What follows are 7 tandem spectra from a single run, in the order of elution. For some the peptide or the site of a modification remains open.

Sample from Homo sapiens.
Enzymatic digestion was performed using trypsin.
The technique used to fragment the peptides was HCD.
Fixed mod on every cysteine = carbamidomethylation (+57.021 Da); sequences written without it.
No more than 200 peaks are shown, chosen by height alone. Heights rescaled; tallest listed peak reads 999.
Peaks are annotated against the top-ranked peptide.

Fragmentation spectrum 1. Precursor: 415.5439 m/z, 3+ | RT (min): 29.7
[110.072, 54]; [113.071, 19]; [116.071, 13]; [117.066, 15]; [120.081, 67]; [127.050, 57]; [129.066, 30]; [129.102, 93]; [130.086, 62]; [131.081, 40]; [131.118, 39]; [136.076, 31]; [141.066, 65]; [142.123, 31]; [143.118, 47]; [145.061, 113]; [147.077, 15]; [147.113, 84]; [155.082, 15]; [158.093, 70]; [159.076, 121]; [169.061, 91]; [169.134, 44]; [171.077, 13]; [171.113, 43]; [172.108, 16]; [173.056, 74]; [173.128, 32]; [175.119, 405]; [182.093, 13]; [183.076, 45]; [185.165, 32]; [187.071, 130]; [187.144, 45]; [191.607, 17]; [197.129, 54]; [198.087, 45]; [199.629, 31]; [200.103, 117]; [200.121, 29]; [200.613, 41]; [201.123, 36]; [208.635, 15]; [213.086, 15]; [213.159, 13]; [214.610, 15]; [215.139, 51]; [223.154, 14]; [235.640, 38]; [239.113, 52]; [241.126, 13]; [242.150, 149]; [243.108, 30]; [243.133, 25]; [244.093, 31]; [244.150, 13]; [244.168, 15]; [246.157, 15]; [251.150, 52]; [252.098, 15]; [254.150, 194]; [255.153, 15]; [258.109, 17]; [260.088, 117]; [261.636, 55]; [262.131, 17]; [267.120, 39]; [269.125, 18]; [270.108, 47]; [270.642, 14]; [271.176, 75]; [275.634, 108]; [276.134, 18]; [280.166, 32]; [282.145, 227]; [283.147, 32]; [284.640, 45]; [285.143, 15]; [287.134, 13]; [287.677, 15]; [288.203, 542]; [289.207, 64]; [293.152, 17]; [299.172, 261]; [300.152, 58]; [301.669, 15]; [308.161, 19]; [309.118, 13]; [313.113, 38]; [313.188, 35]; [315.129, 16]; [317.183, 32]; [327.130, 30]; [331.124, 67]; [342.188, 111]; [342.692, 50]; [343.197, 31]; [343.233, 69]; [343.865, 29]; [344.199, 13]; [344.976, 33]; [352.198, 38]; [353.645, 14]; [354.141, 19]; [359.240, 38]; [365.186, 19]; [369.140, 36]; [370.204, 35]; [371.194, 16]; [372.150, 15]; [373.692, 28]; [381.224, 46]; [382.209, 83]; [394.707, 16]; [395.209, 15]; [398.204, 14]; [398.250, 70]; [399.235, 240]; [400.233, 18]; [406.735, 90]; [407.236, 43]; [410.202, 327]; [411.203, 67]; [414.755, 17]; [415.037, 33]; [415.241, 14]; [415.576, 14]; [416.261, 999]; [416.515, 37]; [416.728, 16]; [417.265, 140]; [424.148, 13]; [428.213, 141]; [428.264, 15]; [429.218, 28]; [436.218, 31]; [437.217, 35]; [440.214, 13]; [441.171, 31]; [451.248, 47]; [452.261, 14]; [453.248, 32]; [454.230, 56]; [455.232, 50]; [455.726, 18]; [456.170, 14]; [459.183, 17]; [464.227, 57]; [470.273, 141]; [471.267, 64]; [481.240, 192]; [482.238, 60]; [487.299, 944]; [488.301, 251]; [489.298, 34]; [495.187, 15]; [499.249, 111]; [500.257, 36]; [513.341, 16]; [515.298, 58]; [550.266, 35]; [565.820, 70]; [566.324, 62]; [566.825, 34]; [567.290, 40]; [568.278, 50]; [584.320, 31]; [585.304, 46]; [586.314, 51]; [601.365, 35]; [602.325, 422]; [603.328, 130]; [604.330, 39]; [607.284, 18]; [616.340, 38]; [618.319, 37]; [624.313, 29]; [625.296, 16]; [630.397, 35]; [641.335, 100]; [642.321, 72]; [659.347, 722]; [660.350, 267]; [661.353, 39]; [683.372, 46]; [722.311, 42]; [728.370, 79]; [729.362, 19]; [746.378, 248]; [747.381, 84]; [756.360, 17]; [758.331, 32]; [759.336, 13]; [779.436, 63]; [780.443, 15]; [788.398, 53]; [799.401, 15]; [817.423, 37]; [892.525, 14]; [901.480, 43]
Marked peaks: y1 +R = 175.12, y2 +L = 288.20, y3^2 +Q = 208.64, y4 +A = 487.30, y4^2 = 244.15, y5 +D = 602.33, y5^2 = 301.67, y6 +G = 659.35, y7 +S = 746.38, y7^2 = 373.69, y8 +A = 817.42, b2 +EG = 187.07, b3 +L = 300.15, b4 +Q = 428.21, b5 +A = 499.25, b8 +SGD = 758.33, y1-NH3 = 158.09, y2-NH3 = 271.18, y3-H2O = 398.25, y3-NH3 = 399.24, y3-NH3^2 = 200.12, y4-NH3 = 470.27, y4-NH3^2 = 235.64, y5-H2O = 584.32, y5-NH3 = 585.30, y5-NH3^2 = 293.15, y6-H2O = 641.34, y6-NH3 = 642.32, y7-H2O = 728.37, y8-H2O = 799.40, b2-H2O = 169.06, b3-H2O = 282.15, b4-H2O = 410.20, b5-H2O = 481.24, b6-H2O = 568.28, b7-H2O = 625.30, a2 = 159.08, internal-SG-CO = 117.07, internal-SG-H2O = 127.05, internal-GL-CO = 143.12, internal-SG = 145.06, internal-GL = 171.11, internal-QA-CO = 172.11, internal-GD = 173.06, internal-QA = 200.10, internal-LQ = 242.15, internal-GDA = 244.09, internal-SGD = 260.09, internal-QAS-H2O = 269.13, internal-QAS = 287.13, internal-GLQ = 299.17, internal-LQA = 313.19, internal-DAQ = 315.13, internal-ASGD = 331.12, internal-GDAQ = 372.15, b3-H2O isotope = 283.15, y2 isotope = 289.21, b4-H2O isotope = 411.20, b4 isotope = 429.22, y4 isotope = 488.30, b5 isotope = 500.26, y5 isotope = 603.33, y5 2nd isotope = 604.33, y6 isotope = 660.35, y6 2nd isotope = 661.35, y7 isotope = 747.38, b8 isotope = 759.34
Peptide: EGLQASGDAQLR (99%)
Formula: C50H85N17O20; Bond coverage: 10 of 11

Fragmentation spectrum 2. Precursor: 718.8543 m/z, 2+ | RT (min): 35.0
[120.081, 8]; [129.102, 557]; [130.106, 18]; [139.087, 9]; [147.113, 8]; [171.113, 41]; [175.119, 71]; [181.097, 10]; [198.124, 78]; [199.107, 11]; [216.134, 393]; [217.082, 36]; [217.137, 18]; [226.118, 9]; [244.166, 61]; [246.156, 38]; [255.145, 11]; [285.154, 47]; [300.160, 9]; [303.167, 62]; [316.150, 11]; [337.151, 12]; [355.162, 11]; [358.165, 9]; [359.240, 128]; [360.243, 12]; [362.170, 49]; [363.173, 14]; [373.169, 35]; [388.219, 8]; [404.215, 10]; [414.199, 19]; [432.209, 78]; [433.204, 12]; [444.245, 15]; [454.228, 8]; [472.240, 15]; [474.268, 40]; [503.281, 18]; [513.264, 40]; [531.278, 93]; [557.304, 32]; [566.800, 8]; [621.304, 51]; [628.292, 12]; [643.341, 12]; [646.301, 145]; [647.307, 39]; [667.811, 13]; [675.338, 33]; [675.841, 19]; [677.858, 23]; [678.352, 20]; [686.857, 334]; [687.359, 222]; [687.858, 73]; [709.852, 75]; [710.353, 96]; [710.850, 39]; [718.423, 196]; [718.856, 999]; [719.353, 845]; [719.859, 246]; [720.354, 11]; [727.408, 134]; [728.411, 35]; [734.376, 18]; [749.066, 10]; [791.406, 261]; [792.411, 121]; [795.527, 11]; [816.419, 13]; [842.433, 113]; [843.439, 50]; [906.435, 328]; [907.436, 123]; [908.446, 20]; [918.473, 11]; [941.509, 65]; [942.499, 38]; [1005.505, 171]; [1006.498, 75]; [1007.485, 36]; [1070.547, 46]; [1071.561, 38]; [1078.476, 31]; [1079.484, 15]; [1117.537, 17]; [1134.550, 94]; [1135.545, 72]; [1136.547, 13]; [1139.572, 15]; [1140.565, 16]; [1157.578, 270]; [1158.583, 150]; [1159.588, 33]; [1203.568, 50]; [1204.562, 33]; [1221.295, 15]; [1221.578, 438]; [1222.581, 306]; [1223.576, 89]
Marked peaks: y1 +R = 175.12, y2 +A = 246.16, y3 +L = 359.24, y4 +D = 474.27, y5 +M[+15.9949] = 621.30, y7 +GL = 791.41, y8 +D = 906.44, y9 +V = 1005.51, y10 +E = 1134.55, y11 +S = 1221.58, y12^2 +K = 675.34, b2 +SK = 216.13, b3 +S = 303.17, b4 +E = 432.21, b5 +V = 531.28, b6 +D = 646.30, b10 = 1078.48, y5-CH4SO = 557.30, y7-CH4SO = 727.41, y8-CH4SO = 842.43, y9-CH4SO = 941.51, y10-CH4SO = 1070.55, y11-CH4SO = 1157.58, y11-H2O = 1203.57, y12-CH4SO^2 = 643.34, b2-H2O = 198.12, b2-NH3 = 199.11, b3-H2O = 285.15, b4-H2O = 414.20, b5-H2O = 513.26, b6-H2O = 628.29, a4 = 404.22, a5 = 503.28, precursor-CH4SO^2 = 686.86, precursor-H2O^2 = 709.85, precursor^2 = 718.86, internal-GL = 171.11, internal-SE = 217.08, internal-SEV = 316.15, internal-KSEV = 444.25, b2 isotope = 217.14, y3 isotope = 360.24, b6 isotope = 647.31, y12^2 isotope = 675.84, precursor-CH4SO^2 isotope = 687.36, precursor-CH4SO^2 2nd isotope = 687.86, precursor-H2O^2 isotope = 710.35, precursor-H2O^2 2nd isotope = 710.85, precursor^2 isotope = 719.35, precursor^2 2nd isotope = 719.86, precursor^2 3rd isotope = 720.35, y7-CH4SO isotope = 728.41, y7 isotope = 792.41, y8-CH4SO isotope = 843.44, y8 isotope = 907.44, y8 2nd isotope = 908.45, b10 isotope = 1079.48, y10 isotope = 1135.55, y10 2nd isotope = 1136.55, y11-CH4SO isotope = 1158.58, y11-CH4SO 2nd isotope = 1159.59, y11-H2O isotope = 1204.56, y11 isotope = 1222.58, y11 2nd isotope = 1223.58
Peptide: SKSEVDGLM[+15.9949]DLAR (99%)
Formula: C58H101N17O23S; Bond coverage: 11 of 12

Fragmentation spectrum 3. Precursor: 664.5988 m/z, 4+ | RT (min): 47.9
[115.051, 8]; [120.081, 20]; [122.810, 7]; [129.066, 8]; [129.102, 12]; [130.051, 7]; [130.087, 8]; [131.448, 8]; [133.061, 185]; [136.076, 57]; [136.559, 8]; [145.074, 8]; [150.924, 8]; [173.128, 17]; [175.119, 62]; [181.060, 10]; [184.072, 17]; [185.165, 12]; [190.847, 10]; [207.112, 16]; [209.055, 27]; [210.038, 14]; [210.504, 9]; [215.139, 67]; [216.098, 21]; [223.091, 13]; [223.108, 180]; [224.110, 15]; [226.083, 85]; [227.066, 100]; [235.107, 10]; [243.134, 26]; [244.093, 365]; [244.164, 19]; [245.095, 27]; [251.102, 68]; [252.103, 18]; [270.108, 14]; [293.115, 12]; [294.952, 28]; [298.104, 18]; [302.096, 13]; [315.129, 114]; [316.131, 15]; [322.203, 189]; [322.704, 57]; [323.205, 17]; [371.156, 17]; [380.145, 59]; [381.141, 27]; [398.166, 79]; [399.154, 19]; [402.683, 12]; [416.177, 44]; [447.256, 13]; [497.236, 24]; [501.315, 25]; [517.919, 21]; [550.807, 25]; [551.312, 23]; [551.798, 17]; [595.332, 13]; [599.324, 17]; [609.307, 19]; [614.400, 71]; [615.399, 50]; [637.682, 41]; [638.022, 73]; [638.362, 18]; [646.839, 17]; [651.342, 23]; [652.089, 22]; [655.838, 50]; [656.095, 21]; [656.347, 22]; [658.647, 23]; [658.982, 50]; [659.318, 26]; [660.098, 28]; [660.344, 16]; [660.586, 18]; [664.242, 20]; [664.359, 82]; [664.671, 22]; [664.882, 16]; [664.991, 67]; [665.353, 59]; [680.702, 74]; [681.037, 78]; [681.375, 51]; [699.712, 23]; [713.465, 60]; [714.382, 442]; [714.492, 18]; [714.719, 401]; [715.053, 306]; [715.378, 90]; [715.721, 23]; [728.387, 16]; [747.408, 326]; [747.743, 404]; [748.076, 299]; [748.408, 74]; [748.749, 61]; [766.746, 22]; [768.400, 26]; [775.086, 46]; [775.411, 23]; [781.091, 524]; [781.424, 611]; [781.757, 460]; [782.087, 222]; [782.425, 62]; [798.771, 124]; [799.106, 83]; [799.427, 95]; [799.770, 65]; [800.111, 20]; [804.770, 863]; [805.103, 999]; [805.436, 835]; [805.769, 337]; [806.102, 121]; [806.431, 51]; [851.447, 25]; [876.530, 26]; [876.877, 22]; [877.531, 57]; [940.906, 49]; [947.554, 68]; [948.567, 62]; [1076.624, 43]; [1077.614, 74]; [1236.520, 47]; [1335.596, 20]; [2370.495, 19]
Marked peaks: y1 +R = 175.12, y5^2 = 322.20, y5^3 = 215.14, y17^3 = 637.68, y18^3 +E = 680.70, y19^3 +T = 714.38, y20^3 +V = 747.41, y21^3 +T = 781.09, y22^3 +A = 804.77, b2 +DQ = 244.09, b3 +A = 315.13, b4 +T = 416.18, y11-NH3^2 = 599.32, b2-H2O = 226.08, b2-NH3 = 227.07, b3-NH3 = 298.10, b4-H2O = 398.17, b4-NH3 = 399.15, b5-H2O = 497.24, a2 = 216.10, precursor-H2O^4 = 660.10, precursor-NH3^4 = 660.34, b2 isotope = 245.10, b3 isotope = 316.13, y5^2 isotope = 322.70, y5^2 2nd isotope = 323.21, y17^3 isotope = 638.02, y17^3 2nd isotope = 638.36, y18^3 isotope = 681.04, y18^3 2nd isotope = 681.38, y19^3 isotope = 714.72, y19^3 2nd isotope = 715.05, y20^3 isotope = 747.74, y20^3 2nd isotope = 748.08, y20^3 3rd isotope = 748.41, y21^3 isotope = 781.42, y21^3 2nd isotope = 781.76, y21^3 3rd isotope = 782.09, y22^3 isotope = 805.10, y22^3 2nd isotope = 805.44, y22^3 3rd isotope = 805.77
Peptide: DQATVTEQLLREGLQASGDAQLRR (90%)
Formula: C109H187N37O40; Bond coverage: 8 of 23

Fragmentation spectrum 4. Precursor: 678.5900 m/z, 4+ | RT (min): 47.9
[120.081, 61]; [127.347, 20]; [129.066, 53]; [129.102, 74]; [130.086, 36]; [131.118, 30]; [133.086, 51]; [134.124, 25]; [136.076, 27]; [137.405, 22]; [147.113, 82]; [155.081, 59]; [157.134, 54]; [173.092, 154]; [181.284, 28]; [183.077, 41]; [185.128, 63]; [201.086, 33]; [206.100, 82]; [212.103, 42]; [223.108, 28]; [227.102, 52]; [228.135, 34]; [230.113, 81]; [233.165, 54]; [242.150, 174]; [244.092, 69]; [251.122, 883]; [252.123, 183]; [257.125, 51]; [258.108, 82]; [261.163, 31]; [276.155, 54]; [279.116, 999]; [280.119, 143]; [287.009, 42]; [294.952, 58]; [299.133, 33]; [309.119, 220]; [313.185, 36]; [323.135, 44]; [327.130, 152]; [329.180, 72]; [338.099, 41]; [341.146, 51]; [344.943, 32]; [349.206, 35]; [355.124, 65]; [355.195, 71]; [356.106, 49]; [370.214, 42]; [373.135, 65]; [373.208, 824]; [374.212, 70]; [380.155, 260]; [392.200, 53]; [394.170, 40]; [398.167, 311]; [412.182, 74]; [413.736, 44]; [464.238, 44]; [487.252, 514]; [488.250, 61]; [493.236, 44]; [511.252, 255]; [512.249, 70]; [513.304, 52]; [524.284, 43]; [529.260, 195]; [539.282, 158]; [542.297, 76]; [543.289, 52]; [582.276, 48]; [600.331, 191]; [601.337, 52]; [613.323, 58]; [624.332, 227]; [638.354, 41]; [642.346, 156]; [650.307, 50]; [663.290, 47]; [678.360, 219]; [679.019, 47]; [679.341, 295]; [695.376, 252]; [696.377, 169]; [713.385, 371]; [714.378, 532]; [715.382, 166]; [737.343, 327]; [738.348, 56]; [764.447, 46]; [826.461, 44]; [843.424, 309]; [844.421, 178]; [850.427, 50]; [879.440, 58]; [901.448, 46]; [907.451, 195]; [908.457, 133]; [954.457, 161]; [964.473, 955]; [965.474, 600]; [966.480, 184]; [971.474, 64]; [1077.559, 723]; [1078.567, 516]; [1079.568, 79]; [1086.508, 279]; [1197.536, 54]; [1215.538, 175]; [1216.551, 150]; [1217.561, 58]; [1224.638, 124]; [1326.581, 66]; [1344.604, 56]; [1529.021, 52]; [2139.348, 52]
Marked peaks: y1 +K = 147.11, y2 +E = 276.16, y3 +P = 373.21, y4 +N = 487.25, y5 +I = 600.33, y6 +N = 714.38, y7 +E = 843.42, y8 +Q = 971.47, y9 +D = 1086.51, y10 +E = 1215.54, b2 +EA = 201.09, b3 +G = 258.11, b6 +SAL = 529.26, b7 +L = 642.35, b8 +A = 713.39, b9 +L = 826.46, y1-H2O = 129.10, y1-NH3 = 130.09, y3-H2O = 355.20, y8-NH3 = 954.46, y10-H2O = 1197.54, y11-NH3 = 1326.58, y11-H2O^2 = 663.29, b2-H2O = 183.08, b4-H2O = 327.13, b5-H2O = 398.17, b6-H2O = 511.25, b7-H2O = 624.33, b8-H2O = 695.38, a2 = 173.09, a3 = 230.11, internal-AG = 129.07, internal-AL-CO = 157.13, internal-AL = 185.13, internal-NP = 212.10, internal-PE = 227.10, internal-NI = 228.14, internal-LQ = 242.15, internal-DQ = 244.09, internal-QQ = 257.13, internal-ALQ = 313.19, internal-NPE-H2O = 323.14, internal-GSAL = 329.18, internal-NPE = 341.15, internal-QED-H2O = 355.12, internal-QED = 373.14, y3 isotope = 374.21, y5 isotope = 601.34, b8-H2O isotope = 696.38, y6 isotope = 715.38, y7 isotope = 844.42, y10 isotope = 1216.55, y10 2nd isotope = 1217.56
Peptide: EAGSALLALQQTALQEDQENINPEK with an M+1 precursor (55%); else EAGSALLALQQTALQ[+0.9840]EDQENINPEK (15%); else EAGSALLALQQ[+0.9840]TALQEDQENINPEK (10%); else EAGSALLALQ[+0.9840]QTALQEDQENINPEK (5%)

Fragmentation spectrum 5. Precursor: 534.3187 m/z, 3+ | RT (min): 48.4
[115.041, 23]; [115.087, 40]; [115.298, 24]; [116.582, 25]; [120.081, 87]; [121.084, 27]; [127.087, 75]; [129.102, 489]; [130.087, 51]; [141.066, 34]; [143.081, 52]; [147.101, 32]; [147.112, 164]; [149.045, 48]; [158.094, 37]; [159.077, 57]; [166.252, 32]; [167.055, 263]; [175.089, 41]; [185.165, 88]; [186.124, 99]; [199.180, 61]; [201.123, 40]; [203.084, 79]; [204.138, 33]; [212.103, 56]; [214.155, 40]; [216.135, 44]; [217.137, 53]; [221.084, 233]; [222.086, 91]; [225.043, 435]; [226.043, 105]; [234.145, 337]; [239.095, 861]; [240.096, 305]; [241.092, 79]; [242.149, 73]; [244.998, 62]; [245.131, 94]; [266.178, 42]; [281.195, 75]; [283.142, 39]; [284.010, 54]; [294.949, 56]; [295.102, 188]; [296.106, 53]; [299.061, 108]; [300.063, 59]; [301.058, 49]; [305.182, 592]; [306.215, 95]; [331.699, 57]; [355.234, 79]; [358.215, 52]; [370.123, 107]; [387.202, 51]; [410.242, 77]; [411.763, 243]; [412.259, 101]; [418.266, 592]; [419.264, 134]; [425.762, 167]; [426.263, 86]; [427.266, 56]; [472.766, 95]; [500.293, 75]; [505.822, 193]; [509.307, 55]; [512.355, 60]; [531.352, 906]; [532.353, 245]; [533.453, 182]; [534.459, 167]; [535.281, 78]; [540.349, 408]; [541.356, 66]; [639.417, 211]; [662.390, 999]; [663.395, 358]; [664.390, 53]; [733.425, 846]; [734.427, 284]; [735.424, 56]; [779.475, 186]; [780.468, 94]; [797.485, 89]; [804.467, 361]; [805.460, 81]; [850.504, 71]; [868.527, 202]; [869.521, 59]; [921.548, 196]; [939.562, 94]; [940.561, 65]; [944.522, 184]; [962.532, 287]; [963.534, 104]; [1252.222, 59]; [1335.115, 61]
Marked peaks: y1 +K = 147.11, y2 +S = 234.15, y3 +A = 305.18, y4 +L = 418.27, y5 +L = 531.35, y5^2 = 266.18, y6 +M = 662.39, y6^2 = 331.70, y7 +A = 733.43, y8 +A = 804.47, y10 +GT = 962.53, b2 +GK = 186.12, b5 +LQL = 540.35, b6 +V = 639.42, b8 +GT = 797.49, b9 +A = 868.53, b10 +A = 939.56, y1-H2O = 129.10, y1-NH3 = 130.09, y2-H2O = 216.14, y4-NH3^2 = 201.12, y7-H2O^2 = 358.22, y10-H2O = 944.52, y10-H2O^2 = 472.77, b3-H2O = 281.20, b4-NH3 = 410.24, b8-H2O = 779.48, b8-NH3 = 780.47, b9-H2O^2 = 425.76, b10-H2O = 921.55, a5 = 512.36, internal-AA-CO = 115.09, internal-GT-H2O = 141.07, internal-AA = 143.08, internal-GT = 159.08, internal-AM-CO = 175.09, internal-AM = 203.08, internal-LQ-CO = 214.16, internal-ML-CO = 217.14, internal-LQ = 242.15, internal-ML = 245.13, internal-LQL = 355.23, b9-H2O^2 isotope = 426.26, y5 isotope = 532.35, b5 isotope = 541.36, y6 isotope = 663.40, y7 isotope = 734.43, y7 2nd isotope = 735.42, b10 isotope = 940.56, y10 isotope = 963.53
Peptide: GKLQLVGTAAMLLASK (99%)
Formula: C71H129N19O20S; Bond coverage: 11 of 15

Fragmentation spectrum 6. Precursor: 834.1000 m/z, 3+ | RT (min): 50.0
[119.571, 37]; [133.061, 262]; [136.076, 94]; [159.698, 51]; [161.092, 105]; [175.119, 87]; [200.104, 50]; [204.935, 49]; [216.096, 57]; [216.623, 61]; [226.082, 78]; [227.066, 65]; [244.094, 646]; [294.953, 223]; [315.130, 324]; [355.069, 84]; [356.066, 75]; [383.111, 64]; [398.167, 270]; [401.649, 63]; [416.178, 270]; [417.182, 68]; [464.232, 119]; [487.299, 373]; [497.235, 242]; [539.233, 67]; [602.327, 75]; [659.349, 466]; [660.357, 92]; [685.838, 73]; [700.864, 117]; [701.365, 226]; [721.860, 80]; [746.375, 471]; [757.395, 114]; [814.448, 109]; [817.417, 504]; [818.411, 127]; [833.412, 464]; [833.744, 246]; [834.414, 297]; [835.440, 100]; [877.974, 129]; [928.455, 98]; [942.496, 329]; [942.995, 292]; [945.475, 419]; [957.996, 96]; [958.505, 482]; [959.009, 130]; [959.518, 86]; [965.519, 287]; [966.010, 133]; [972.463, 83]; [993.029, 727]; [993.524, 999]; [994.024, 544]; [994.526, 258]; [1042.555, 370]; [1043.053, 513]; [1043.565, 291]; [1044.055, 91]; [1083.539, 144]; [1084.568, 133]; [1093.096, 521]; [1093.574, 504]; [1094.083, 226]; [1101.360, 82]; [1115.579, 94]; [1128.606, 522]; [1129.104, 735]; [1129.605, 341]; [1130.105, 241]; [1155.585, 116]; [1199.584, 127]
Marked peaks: y1 +R = 175.12, y4 +AQL = 487.30, y5 +D = 602.33, y6 +G = 659.35, y7 +S = 746.38, y8 +A = 817.42, y9 +Q = 945.48, y11 +GL = 1115.58, y13^2 +RE = 700.86, y14^2 +L = 757.40, y16^2 +QL = 877.97, y17^2 +E = 942.50, y18^2 +T = 993.03, y19^2 +V = 1042.56, y20^2 +T = 1093.10, y21^2 +A = 1128.61, b2 +DQ = 244.09, b3 +A = 315.13, b4 +T = 416.18, y9-NH3 = 928.46, y9-H2O^2 = 464.23, y20-NH3^2 = 1084.57, b2-H2O = 226.08, b2-NH3 = 227.07, b4-H2O = 398.17, b5-H2O = 497.24, a2 = 216.10, internal-QA = 200.10, b4 isotope = 417.18, y6 isotope = 660.36, y13^2 isotope = 701.37, y17^2 isotope = 943.00, y18^2 isotope = 993.52, y18^2 2nd isotope = 994.02, y18^2 3rd isotope = 994.53, y19^2 isotope = 1043.05, y21^2 isotope = 1129.10, y21^2 2nd isotope = 1129.61, y21^2 3rd isotope = 1130.11
Peptide: DQATVTEQLLREGLQASGDAQLR with an M+1 precursor (90%)
Formula: C103H175N33O39; Bond coverage: 16 of 22

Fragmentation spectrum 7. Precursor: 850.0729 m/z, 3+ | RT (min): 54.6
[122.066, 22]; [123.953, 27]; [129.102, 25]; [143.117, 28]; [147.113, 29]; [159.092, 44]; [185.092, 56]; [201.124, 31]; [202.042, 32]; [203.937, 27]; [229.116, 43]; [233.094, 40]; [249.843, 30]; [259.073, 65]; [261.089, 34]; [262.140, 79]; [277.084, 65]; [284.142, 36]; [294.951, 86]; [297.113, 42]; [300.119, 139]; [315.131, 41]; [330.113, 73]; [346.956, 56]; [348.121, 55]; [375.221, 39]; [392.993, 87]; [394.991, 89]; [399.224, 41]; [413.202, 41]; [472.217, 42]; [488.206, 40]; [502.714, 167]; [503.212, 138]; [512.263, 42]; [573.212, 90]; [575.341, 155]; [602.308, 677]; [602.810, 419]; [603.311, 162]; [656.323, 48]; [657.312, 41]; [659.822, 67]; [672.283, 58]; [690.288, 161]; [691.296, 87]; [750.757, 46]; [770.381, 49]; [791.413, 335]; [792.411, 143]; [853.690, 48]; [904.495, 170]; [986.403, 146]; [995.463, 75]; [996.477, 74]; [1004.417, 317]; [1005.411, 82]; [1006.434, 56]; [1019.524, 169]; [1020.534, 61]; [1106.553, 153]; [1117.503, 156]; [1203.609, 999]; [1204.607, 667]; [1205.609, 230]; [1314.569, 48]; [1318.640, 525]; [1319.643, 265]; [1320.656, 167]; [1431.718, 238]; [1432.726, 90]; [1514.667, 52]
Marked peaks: y1 +K = 147.11, y2 +D = 262.14, y3 +L = 375.22, y5 +SL = 575.34, y7 +SE = 791.41, y8 +I = 904.50, y9 +D = 1019.52, y10 +S = 1106.55, y11 +P = 1203.61, y11^2 = 602.31, y12 +D = 1318.64, y12^2 = 659.82, y13 +L = 1431.72, b2 +EM[+15.9949] = 277.08, b3 +A = 348.12, b6 +WGV = 690.29, b9 +EQG = 1004.42, b10 +L = 1117.50, y1-H2O = 129.10, b2-H2O = 259.07, b3-H2O = 330.11, b5-H2O = 573.21, b6-H2O = 672.28, b9-H2O = 986.40, internal-PS = 185.09, internal-IS = 201.12, internal-VE = 229.12, internal-DPS = 300.12, internal-EQG = 315.13, internal-GLLD = 399.22, internal-LDPS = 413.20, internal-WGVE = 472.22, W immonium = 159.09, y11^2 isotope = 602.81, y11^2 2nd isotope = 603.31, b6 isotope = 691.30, y7 isotope = 792.41, b9 isotope = 1005.41, y9 isotope = 1020.53, y11 isotope = 1204.61, y11 2nd isotope = 1205.61, y12 isotope = 1319.64, y12 2nd isotope = 1320.66, y13 isotope = 1432.73
Peptide: EM[+15.9949]AWGVEQGLLDPSDISESLLDK (99%)
Formula: C110H174N26O41S; Bond coverage: 15 of 22